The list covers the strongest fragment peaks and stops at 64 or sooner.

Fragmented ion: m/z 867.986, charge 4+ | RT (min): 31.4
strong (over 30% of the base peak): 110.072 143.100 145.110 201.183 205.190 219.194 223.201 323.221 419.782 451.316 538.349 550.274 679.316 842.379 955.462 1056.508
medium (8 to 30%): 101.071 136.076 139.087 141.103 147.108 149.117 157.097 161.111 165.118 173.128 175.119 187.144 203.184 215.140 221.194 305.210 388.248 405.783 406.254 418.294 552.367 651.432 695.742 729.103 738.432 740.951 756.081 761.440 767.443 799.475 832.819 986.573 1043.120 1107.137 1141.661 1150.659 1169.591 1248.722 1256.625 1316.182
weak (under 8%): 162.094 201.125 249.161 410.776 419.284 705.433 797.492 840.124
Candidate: [iTRAQ8plex]-TK[iTRAQ8plex]PVAGNLRPEEALQSLTIYEGNFGR (confidence 90%)
Modifications: an iTRAQ 8-plex tag on the N-terminus and an iTRAQ 8-plex tag on K2
Elemental formula: C140[13C]14H250N42[15N]2O46
Calculated monoisotopic mass: 3467.8986 Da
Intensity explained: 42%
Cleavages seen: 12 of 25
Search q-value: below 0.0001
Taxon: Acanthochromis polyacanthus
Observed mass: 3467.915 Da
Fragment annotation:
imm Q	101.07
imm Y	136.08
y1	175.12
intact tag	305.21
b1	406.25
b2-H2O 2+	410.78
b2 2+	419.78
y5	550.27
y6	679.32
b14 3+	695.74
b15 3+	738.43
b16 3+	767.44
y7	842.38
y8	955.46
b13 2+	986.57
b14 2+	1043.12
y9	1056.51
b15 2+	1107.14
b16-H2O 2+	1141.66
b16 2+	1150.66
y10	1169.59
b18-H2O 2+	1248.72
y11	1256.63
y24 2+	1316.18

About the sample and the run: The sample originates from Acanthochromis polyacanthus. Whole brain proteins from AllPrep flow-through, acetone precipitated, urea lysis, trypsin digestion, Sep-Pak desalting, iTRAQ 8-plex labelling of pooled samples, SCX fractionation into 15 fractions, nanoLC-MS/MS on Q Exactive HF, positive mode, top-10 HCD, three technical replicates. Sample conditions: material: whole brain; time: juvenile, 5 weeks old; extract: protein, tryptic peptides, SCX fractionated; mixed channels: control and elevated CO2 (short-term, long-term, inter-generational) for sensitive and tolerant parental phenotypes. The digestion used trypsin. The peptides were measured on Q Exactive HF.